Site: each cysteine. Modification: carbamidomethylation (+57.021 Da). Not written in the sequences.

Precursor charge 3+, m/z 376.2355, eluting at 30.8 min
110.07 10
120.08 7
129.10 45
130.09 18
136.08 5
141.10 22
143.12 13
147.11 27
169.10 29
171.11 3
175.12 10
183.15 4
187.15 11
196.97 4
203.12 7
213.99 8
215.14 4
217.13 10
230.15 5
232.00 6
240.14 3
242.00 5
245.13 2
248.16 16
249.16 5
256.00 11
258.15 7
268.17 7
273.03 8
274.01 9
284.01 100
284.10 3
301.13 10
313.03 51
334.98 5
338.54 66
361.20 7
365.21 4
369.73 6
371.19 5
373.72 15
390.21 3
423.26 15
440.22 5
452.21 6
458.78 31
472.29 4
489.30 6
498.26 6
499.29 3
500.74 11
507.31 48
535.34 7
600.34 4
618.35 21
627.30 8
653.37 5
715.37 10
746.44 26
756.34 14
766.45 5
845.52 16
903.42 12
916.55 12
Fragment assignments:
m/z 147.11: y1 +K
m/z 248.16: y2 +T
m/z 618.35: y5 +EQI
m/z 746.44: y6 +K
m/z 373.72: y6 2+
m/z 845.52: y7 +V
m/z 423.26: y7 2+
m/z 916.55: y8 +A
m/z 458.78: y8 2+
m/z 507.31: y9 2+ +P
m/z 338.54: y9 3+
m/z 766.45: b7
m/z 129.10: y1-H2O
m/z 130.09: y1-NH3
m/z 230.15: y2-H2O
m/z 600.34: y5-H2O
m/z 365.21: y6-NH3 2+
m/z 183.15: a2
m/z 268.17: internal PAV
m/z 499.29: internal KEQI
m/z 653.37: internal PAVKEQ
Call: IPAVKEQITK
Certainty: 99%
Close rivals: none
Modified residues: none
Backbone bonds with an ion: 8 of 9
Source protein: Heat shock 70 kDa protein 4L (HSPA4L, O95757)
Protein positions: 347-356
Order taken from the database: E6-Q7

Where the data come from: The sample originates from Homo sapiens. Protease: trypsin. Fragmentation mode: HCD.